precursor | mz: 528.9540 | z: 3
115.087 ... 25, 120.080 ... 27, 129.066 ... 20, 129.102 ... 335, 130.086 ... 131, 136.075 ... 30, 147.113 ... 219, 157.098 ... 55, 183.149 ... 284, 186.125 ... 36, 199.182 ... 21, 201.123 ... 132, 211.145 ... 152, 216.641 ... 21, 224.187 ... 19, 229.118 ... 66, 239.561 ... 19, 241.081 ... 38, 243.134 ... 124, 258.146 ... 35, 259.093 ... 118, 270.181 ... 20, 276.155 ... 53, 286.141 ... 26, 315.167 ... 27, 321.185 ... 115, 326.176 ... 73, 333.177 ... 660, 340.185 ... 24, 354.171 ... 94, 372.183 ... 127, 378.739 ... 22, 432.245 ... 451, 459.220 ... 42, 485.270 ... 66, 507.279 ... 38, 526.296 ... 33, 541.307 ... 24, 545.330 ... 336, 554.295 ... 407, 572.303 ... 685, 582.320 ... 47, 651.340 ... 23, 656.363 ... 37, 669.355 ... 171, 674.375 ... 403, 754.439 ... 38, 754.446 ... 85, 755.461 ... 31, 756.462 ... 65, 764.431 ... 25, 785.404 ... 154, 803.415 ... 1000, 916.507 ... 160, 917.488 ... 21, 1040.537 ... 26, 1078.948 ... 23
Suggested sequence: AGKDLSPLEELVGEK [high, 99%]
Modifications: none | Molecular formula: C69H117N17O25 | Mass error: -0.3 ppm | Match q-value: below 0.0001 | Protein: Putative FAD/NAD(P)-binding oxidoreductase (NVIE_007970, A0A060HP89) | Location: 217-231 | Order taken from the database: A1-G2, K3-D4
Assignments:
147.113 y1
276.155 y2
333.177 y3
432.245 y4
545.330 y5
674.375 y6
803.415 y7
916.507 y8
507.279 y9++
129.066 b2
372.183 b4
485.270 b5
572.303 b6
669.355 b7
129.102 y1-H2O
130.086 y1-NH3
258.146 y2-H2O
315.167 y3-H2O
656.363 y6-H2O
785.404 y7-H2O
120.080 b3-H2O++
554.295 b6-H2O
651.340 b7-H2O
326.176 b7-H2O++
764.431 b8-H2O
157.098 int VG
183.149 int PL-CO
186.125 int GK
201.123 int LS
211.145 int PL
229.118 int DL
241.081 int EE-H2O
243.134 int LE
259.093 int EE
270.181 int LVG
286.141 int VGE
340.185 int PLE

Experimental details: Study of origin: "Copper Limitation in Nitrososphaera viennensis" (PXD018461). The sample analysed here came from Nitrososphaera viennensis EN76. Recorded for this sample: strain: EN76; material: cells; treatment: copper limitation (TETA chelator); time: 13 days; extract: TRIzol protein extract. The protein sample was treated with trypsin for digestion. Instrument used: Q Exactive Plus. Fragment m/z values are singly charged equivalents where a charge could be assigned, and as recorded otherwise.